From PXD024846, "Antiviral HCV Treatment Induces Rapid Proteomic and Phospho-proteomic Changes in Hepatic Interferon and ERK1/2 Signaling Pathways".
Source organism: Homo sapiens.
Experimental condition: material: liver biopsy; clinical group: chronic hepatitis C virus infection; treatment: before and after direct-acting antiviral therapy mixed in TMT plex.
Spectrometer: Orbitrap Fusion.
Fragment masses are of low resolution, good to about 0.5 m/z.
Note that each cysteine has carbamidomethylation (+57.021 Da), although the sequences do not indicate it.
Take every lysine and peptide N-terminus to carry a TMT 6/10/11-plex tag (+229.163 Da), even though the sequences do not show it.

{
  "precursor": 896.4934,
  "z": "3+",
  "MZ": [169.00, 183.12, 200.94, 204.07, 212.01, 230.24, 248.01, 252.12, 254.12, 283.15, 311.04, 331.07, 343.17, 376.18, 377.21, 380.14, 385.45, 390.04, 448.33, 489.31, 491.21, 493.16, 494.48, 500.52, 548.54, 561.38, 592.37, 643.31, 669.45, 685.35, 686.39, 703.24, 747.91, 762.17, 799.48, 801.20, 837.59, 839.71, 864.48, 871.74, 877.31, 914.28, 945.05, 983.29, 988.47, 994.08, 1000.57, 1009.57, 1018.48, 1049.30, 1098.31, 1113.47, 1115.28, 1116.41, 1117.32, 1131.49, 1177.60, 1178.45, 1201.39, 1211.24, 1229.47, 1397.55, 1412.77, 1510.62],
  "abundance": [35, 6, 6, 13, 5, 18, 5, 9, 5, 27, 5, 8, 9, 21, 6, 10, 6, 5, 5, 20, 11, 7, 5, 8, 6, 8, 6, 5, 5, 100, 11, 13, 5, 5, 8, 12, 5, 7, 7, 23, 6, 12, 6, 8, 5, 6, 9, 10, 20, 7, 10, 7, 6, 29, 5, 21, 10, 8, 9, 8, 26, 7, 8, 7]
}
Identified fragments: b1 331.07; y4^2+ 343.17; y1 376.18; y1 isotope 377.21; y6^2+ 448.33; y2 489.31; y4 685.35; y4 isotope 686.39; b5-H3PO4 703.24; b5 801.20; b6 914.28; b7-H2O 983.29; y7 1009.57; b8-H3PO4 1018.48; b8-H2O 1098.31; b8 1116.41; b8 isotope 1117.32; b9-H3PO4 1131.49; y9 1177.60; y9 isotope 1178.45; a9 1201.39; b9 1229.47; b11 1397.55; b12 1510.62
Rank 1: TS[Phospho]STDLSDIPALPANPIPVIK, probability 0.55 or TSS[Phospho]TDLSDIPALPANPIPVIK, probability 0.30 or TSST[Phospho]DLSDIPALPANPIPVIK, probability 0.15
The fragments leave the site open.
From protein: Poly(A) polymerase alpha (PAPOLA, P51003)
Position in protein: 716-736
Species: Homo sapiens
Measured neutral mass: 2686.458 Da